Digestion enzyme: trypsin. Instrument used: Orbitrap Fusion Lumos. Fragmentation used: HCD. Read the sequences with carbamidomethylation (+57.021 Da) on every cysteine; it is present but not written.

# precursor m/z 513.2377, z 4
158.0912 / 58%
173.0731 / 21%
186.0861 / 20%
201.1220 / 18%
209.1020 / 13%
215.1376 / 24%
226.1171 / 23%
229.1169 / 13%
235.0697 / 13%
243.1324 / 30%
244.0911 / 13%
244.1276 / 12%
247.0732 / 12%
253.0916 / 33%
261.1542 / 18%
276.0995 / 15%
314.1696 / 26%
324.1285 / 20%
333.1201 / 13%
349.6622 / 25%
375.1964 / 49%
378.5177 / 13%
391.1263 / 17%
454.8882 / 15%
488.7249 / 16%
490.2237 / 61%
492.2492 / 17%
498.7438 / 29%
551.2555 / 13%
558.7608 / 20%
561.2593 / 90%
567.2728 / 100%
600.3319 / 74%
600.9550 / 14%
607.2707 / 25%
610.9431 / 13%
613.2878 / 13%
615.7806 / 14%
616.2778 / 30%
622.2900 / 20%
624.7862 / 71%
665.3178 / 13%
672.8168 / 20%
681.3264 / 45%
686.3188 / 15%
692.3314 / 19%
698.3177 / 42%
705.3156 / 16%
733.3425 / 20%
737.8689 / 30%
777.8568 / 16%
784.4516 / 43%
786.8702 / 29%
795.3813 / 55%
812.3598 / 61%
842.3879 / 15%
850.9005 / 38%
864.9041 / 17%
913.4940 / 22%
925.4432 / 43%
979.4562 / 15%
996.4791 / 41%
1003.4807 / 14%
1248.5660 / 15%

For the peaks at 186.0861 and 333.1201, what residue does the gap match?
Taking the difference yields 147.0340, in agreement with methionine (M) with oxidation, residue mass 147.0354.

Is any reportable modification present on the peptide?
Yes, record oxidation on M3.

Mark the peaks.
261.1542: y2
375.1964: y3
490.2237: y4
561.2593: y5
698.3177: y6
349.6622: y6(2+)
812.3598: y7
925.4432: y8
996.4791: y9
498.7438: y9(2+)
567.2728: y10(2+)
378.5177: y10(3+)
1248.5660: y11
624.7862: y11(2+)
681.3264: y12(2+)
737.8689: y13(2+)
492.2492: y13(3+)
795.3813: y14(2+)
622.2900: y16(3+)
186.0861: b2
333.1201: b3
244.1276: y2-17
979.4562: y9-17
558.7608: y10-17(2+)
615.7806: y11-18(2+)
616.2778: y11-17(2+)
672.8168: y12-17(2+)
786.8702: y14-17(2+)
850.9005: y15-17(2+)
158.0912: a2
201.1220: int(DL-28)
209.1020: int(HA)
229.1169: int(DL)
244.0911: int(QD)
253.0916: int(DH)
276.0995: int(M[+15.9949]Q)
324.1285: int(DHA)
391.1263: int(M[+15.9949]QD)

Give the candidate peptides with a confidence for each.
1) NAM[+15.9949]QDLIDHAINHADNNK	99%

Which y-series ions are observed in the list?
y2, y3, y4, y5, y6, y7, y8, y9, y10, y11, y12, y13, y14 and y16.

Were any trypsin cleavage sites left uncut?
None present.